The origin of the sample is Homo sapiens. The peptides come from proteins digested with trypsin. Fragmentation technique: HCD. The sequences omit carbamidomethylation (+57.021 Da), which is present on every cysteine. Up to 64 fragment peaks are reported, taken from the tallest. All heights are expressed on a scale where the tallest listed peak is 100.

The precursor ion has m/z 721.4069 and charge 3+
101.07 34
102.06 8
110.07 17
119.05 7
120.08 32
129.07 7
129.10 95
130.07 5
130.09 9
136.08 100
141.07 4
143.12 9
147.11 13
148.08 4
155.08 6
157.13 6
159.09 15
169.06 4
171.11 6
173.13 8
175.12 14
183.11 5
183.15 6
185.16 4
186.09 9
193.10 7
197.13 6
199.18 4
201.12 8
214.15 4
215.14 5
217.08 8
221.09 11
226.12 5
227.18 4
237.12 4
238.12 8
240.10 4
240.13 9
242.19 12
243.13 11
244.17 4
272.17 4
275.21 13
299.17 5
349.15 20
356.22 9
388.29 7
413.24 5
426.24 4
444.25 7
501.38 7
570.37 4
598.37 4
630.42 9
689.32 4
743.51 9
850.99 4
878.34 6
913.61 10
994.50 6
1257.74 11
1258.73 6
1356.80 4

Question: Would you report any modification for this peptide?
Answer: No, none to report.

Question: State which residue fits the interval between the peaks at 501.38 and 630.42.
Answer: The two peaks differ by 129.04; this matches glutamate (E), residue mass 129.04.

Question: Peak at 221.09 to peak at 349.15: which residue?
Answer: Taking the difference yields 128.06, in agreement with glutamine (Q), residue mass 128.06.

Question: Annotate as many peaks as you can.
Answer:
- y1+, 147.11
- y2+, 275.21
- y3+, 388.29
- y4+, 501.38
- y5+, 630.42
- y6+, 743.51
- y8+, 913.61
- y11+, 1257.74
- y12+, 1356.80
- y15++, 850.99
- b2+, 221.09
- b3+, 349.15
- y1-H2O+, 129.10
- y1-NH3+, 130.09
- a2+, 193.10
- internal GQL, 299.17
- internal LIE, 356.22
- internal GLIE, 413.24
- imm Q, 101.07
- imm E, 102.06
- imm Y, 136.08

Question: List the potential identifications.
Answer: YGQLSEKVSEQGLIEILKK
Probability correct: 0.99

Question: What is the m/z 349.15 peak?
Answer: The identity of the m/z 349.15 peak is b3+: the first 3 residues (YGQ), charge 1+.